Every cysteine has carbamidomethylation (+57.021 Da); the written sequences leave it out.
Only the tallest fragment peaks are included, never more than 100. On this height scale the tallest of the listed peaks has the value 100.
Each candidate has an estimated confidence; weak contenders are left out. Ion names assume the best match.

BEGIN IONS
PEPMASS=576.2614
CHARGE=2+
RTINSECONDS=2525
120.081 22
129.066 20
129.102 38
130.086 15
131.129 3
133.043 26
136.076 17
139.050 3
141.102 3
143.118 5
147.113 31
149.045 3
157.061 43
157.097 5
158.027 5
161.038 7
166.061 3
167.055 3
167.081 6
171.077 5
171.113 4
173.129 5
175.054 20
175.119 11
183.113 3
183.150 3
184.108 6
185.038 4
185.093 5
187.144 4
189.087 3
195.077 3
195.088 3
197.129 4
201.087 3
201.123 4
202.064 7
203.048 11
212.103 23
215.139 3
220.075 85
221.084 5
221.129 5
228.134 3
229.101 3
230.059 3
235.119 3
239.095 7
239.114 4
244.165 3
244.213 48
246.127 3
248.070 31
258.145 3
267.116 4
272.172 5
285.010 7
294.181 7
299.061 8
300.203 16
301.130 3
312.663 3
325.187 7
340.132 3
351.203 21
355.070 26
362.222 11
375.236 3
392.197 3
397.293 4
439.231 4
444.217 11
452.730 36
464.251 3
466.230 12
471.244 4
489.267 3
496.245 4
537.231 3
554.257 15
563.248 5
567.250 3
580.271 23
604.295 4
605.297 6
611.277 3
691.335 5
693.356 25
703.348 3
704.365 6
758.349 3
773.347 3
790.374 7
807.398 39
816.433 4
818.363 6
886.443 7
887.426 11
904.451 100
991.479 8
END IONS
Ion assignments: 147.113 = y1, 294.181 = y2, 351.203 = y3, 466.230 = y4, 580.271 = y5, 693.356 = y6, 807.398 = y7, 904.451 = y8, 452.730 = y8²⁺, 991.479 = y9, 496.245 = y9²⁺, 248.070 = b2, 129.102 = y1-H2O, 130.086 = y1-NH3, 563.248 = y5-NH3, 790.374 = y7-NH3, 886.443 = y8-H2O, 887.426 = y8-NH3, 444.217 = y8-NH3²⁺, 230.059 = b2-H2O, 133.043 = a1, 220.075 = a2, 567.250 = parent-H2O²⁺, 157.097 = SP-CO internal, 167.081 = SP-H2O internal, 184.108 = PN-CO internal, 185.093 = SP internal, 212.103 = PN internal, 228.134 = NL internal, 325.187 = PNL internal, 439.231 = PNLN internal, 554.257 = PNLND internal, 611.277 = PNLNDG internal, 120.081 = F immonium
Top candidate: CSPNLNDGFK
Confidence: confident, 99%
PTMs: only the fixed ones
Elemental formula: C48H74N14O17S
Precursor error: +0.5 ppm
Share of listed intensity explained: 59%
From protein: Gal/GalNAc lectin subunit Igl2 (EHI_065330, C4M6L0)
Taxon: Entamoeba histolytica
Residues the ladder does not order: none

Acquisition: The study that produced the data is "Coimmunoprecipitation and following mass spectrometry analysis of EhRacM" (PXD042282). Biological source: Entamoeba histolytica HM-1:IMSS. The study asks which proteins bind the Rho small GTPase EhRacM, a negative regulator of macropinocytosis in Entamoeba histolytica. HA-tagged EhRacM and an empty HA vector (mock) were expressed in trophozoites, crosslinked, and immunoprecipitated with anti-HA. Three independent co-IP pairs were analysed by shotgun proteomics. Conditions of this sample: strain: HM-1:IMSS; material: trophozoites; genotype: empty vector (pEhEx-HA mock); treatment: DSP crosslinking; medium: BIS medium; extract: anti-HA co-immunoprecipitation eluate. The proteins were cleaved with trypsin. Acquisition instrument: Orbitrap Fusion Lumos.